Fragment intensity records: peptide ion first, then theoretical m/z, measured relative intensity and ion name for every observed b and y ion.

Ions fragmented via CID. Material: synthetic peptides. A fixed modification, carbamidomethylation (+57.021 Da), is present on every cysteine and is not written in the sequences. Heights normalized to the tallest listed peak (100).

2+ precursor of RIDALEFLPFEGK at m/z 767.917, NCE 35
270.192(1) "b_2"
333.177(4) "y_3"
345.695(1) "y_6 2+"
385.219(11) "b_3"
419.229(1) "y_7 2+"
423.229(1) "b_7 2+"
456.257(2) "b_4"
479.771(1) "b_8 2+"
480.245(4) "y_4"
528.298(1) "b_9 2+"
540.292(1) "y_9 2+"
569.341(4) "b_5"
575.811(1) "y_10 2+"
577.298(57) "y_5"
633.324(1) "y_11 2+"
666.353(1) "b_11 2+"
690.382(8) "y_6"
694.864(1) "b_12 2+"
698.383(15) "b_6"
837.451(8) "y_7"
845.452(22) "b_7"
958.536(100) "b_8"
966.493(3) "y_8"
1055.588(2) "b_9"
1079.577(2) "y_9"
1150.614(13) "y_10"
1202.657(12) "b_10"
1265.641(1) "y_11"
1331.699(27) "b_11"
1378.725(1) "y_12"
1388.721(7) "b_12"

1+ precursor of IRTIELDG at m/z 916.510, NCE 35
270.192(1) "b_2"
304.150(1) "y_3"
371.240(1) "b_3"
433.193(1) "y_4"
484.324(1) "b_4"
546.277(1) "y_5"
613.367(16) "b_5"
647.325(1) "y_6"
726.451(4) "b_6"
803.426(1) "y_7"
841.478(100) "b_7"

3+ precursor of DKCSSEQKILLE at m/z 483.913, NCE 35
148.060(18) "y_1"
244.129(3) "b_2"
246.100(1) "b_4 2+"
261.145(11) "y_2"
289.616(1) "b_5 2+"
308.207(1) "y_5 2+"
354.137(8) "b_6 2+"
372.237(4) "y_6 2+"
374.229(2) "y_3"
404.160(1) "b_3"
418.166(5) "b_7 2+"
436.758(2) "y_7 2+"
480.274(1) "y_8 2+"
487.313(1) "y_4"
491.192(2) "b_4"
523.790(1) "y_9 2+"
538.756(9) "b_9 2+"
578.224(4) "b_5"
595.298(37) "b_10 2+"
603.805(3) "y_10 2+"
615.408(5) "y_5"
651.840(100) "b_11 2+"
667.853(1) "y_11 2+"
707.266(4) "b_6"
743.466(8) "y_6"
835.325(3) "b_7"
872.509(1) "y_7"
959.541(1) "y_8"
963.420(1) "b_8"
1046.573(1) "y_9"
1076.504(1) "b_9"
1189.588(1) "b_10"